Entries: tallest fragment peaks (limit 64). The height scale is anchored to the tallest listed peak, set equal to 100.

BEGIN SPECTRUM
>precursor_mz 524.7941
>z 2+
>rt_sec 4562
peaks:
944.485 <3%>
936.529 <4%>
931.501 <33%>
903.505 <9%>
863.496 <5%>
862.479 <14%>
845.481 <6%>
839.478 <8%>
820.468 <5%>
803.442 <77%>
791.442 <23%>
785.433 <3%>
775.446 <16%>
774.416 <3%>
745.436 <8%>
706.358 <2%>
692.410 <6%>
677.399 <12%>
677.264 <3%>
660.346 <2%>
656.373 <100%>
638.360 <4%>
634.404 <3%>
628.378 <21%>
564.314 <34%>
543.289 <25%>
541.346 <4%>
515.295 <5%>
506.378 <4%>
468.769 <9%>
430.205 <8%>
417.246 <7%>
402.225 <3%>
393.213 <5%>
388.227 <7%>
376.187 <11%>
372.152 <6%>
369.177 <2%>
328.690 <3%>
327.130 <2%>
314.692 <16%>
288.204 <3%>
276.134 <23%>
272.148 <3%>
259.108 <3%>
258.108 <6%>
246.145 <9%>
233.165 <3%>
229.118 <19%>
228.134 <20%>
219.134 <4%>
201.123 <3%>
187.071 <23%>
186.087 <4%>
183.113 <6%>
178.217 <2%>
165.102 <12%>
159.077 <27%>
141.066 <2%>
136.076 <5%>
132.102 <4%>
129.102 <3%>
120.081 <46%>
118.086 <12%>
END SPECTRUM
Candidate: DASRLIFQV (prob. 0.99)
Formula: C47H77N13O14
Precursor error: +2.2 ppm
Bond coverage: 6 of 8
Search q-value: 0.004
Source protein: Calcium/calmodulin-dependent protein kinase type 1 (CAMK1, Q14012)
Species: Homo sapiens
Order not fixed by the main ion series: D1-A2, S3-R4
Ion assignments:
y1	118.086
immonium F	120.081
a2	159.077
b2	187.071
y2-H2O	228.134
y2-NH3	229.118
y2	246.145
b5²⁺	272.148
int FQ	276.134
b6²⁺	328.690
y3-NH3	376.187
y3	393.213
b7²⁺	402.225
b4	430.205
a5	515.295
b5	543.289
a6	628.378
b6-H2O	638.360
b6	656.373
a7	775.446
b7-H2O	785.433
b7	803.442
y7-NH3	845.481
a8	903.505
b8	931.501

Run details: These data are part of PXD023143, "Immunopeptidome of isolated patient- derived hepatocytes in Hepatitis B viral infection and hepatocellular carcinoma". Sample: Homo sapiens. Experimental condition: extract: HLA-I bound peptides (immunoprecipitation). Undigested sample; no protease applied. The instrument in this experiment was Orbitrap Fusion Lumos; ions were fragmented by HCD.